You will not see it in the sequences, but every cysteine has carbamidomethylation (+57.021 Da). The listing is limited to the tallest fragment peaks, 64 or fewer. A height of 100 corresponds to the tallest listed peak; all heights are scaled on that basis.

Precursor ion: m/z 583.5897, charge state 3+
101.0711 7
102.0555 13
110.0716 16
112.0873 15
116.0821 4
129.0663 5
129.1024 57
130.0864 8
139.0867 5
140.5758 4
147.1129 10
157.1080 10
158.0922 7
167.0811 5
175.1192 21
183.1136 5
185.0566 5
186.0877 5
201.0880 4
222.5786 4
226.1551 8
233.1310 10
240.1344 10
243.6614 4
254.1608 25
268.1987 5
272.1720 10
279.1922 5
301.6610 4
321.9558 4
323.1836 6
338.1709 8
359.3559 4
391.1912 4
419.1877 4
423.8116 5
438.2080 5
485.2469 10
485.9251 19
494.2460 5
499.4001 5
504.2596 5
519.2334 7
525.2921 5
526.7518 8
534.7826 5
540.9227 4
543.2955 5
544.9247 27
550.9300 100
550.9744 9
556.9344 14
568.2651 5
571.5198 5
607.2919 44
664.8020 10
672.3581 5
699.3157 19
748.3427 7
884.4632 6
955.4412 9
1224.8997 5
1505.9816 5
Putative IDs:
- RPS(+79.97)DSGPPAERSPCR (0.99)
Modified residues: phosphorylation on S3
Monoisotopic mass: 1747.7461 Da
Precursor mass error: +0.7 ppm
Share of listed intensity explained: 42%
Bond coverage: 7 of 14
Protein match: Rhotekin (RTKN, Q9BST9)
Location: 104-118
Residues whose order the peaks leave open: R1-P2, S5-P8, A9-E10, S12-C14
Peaks accounted for:
102.0555	imm E
112.0873	imm R-NH3
157.1080	y1-H2O
158.0922	y1-NH3
175.1192	y1
254.1608	b2
323.1836	b3-H3PO4
338.1709	y5 2+
438.2080	y7 2+
519.2334	y4
526.7518	y9-NH3 2+
550.9300	p-H3PO4 3+
607.2919	y11 2+
664.8020	y12 2+
955.4412	y8-NH3

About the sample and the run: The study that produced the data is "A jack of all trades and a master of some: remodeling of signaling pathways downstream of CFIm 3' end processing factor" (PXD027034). The biological source of the sample is Homo sapiens. Sample details: material: cultured cells (cell line). Measured on Q Exactive HF.